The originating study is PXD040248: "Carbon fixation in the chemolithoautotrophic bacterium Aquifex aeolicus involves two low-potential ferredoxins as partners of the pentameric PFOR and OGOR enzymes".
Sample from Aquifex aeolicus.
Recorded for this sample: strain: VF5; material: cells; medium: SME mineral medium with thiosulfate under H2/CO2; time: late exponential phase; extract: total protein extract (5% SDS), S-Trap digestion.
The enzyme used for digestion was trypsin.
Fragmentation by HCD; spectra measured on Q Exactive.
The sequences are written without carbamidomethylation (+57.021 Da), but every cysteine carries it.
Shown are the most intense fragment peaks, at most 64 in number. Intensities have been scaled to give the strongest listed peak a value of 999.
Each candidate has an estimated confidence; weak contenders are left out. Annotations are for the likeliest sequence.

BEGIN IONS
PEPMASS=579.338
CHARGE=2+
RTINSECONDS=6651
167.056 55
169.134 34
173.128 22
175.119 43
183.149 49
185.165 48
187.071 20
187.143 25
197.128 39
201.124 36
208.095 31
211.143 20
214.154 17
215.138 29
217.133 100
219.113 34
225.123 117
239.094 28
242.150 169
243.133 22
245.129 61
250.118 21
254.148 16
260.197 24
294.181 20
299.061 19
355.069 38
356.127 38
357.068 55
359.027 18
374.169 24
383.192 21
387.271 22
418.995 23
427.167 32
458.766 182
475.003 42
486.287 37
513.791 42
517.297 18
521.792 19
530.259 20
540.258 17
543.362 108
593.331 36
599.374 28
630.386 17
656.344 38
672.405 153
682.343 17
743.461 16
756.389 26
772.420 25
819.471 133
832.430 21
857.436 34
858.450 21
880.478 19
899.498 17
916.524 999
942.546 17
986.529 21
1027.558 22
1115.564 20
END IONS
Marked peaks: 175.12 = y1; 387.27 = y3; 543.36 = y5; 672.41 = y6; 819.47 = y7; 916.52 = y8; 458.77 = y8(2+); 242.15 = b2; 899.50 = y8-NH3; 1027.56 = y9-NH3; 513.79 = y9-H2O(2+); 225.12 = b2-NH3; 214.15 = a2; 187.07 = int(EG); 217.13 = int(PF-CO); 245.13 = int(PF); 374.17 = int(PFE); 530.26 = int(PFEGV)
Candidate peptides:
1. IQPFEGVVIR: 99%
PTMs: none
Calculated monoisotopic mass: 1156.6604 Da
Matched intensity: 64%
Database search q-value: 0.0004
Protein match: Large ribosomal subunit protein bL19 (rplS, O67767)
Protein positions: 42-51
Observed mass: 1156.661 Da
Stretches of unproven order: I1-Q2, G6-V7, V8-I9